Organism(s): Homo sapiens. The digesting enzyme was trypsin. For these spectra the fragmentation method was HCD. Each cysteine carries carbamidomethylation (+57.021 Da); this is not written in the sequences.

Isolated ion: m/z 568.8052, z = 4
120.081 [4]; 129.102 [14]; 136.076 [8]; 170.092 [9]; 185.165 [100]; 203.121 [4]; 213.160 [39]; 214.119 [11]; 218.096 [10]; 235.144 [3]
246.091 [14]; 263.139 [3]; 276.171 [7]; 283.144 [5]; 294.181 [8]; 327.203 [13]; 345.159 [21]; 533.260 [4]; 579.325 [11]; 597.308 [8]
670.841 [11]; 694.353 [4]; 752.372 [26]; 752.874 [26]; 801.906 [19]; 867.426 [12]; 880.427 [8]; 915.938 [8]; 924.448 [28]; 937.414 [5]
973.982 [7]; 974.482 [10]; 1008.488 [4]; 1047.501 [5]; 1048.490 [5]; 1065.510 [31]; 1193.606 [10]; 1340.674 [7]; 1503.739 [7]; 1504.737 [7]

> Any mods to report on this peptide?
None to report.

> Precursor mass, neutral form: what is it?
2271.192 Da, which is the difference m/z − 1.00728 multiplied by 4.

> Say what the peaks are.
m/z 120.081: Imm-F
m/z 129.102: y1-H2O
m/z 136.076: Imm-Y
m/z 185.165: a2
m/z 213.160: b2
m/z 214.119: internal-VN
m/z 218.096: internal-NM-CO
m/z 235.144: internal-VY-CO
m/z 246.091: internal-NM
m/z 263.139: internal-VY
m/z 276.171: y2-H2O
m/z 294.181: y2
m/z 327.203: internal-LVN
m/z 345.159: internal-VNM
m/z 533.260: y8^2+
m/z 579.325: y4
m/z 597.308: y9^2+
m/z 670.841: y10^2+
m/z 694.353: y5
m/z 752.372: y11^2+
m/z 752.874: y11^2+ 13C
m/z 801.906: y12^2+
m/z 867.426: y13^2+
m/z 880.427: y6
m/z 915.938: y14-NH3^2+
m/z 924.448: y14^2+
m/z 973.982: y15^2+
m/z 974.482: y15^2+ 13C
m/z 1008.488: y7
m/z 1047.501: y8-H2O
m/z 1048.490: y8-NH3
m/z 1065.510: y8
m/z 1193.606: y9
m/z 1340.674: y10
m/z 1503.739: y11
m/z 1504.737: y11 13C

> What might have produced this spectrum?
- LVLVNMVYFKGQWDREFK	confident

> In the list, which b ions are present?
b2.

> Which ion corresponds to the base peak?
What appears at m/z 185.165 is a2, namely the first 2 residues (LV), charge 1+, minus CO.

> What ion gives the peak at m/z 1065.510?
Peak at m/z 1065.510, assigned y8: the last 8 residues (GQWDREFK), charge 1+.

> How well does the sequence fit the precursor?
Expected m/z 568.8041; deviation +1.9 ppm.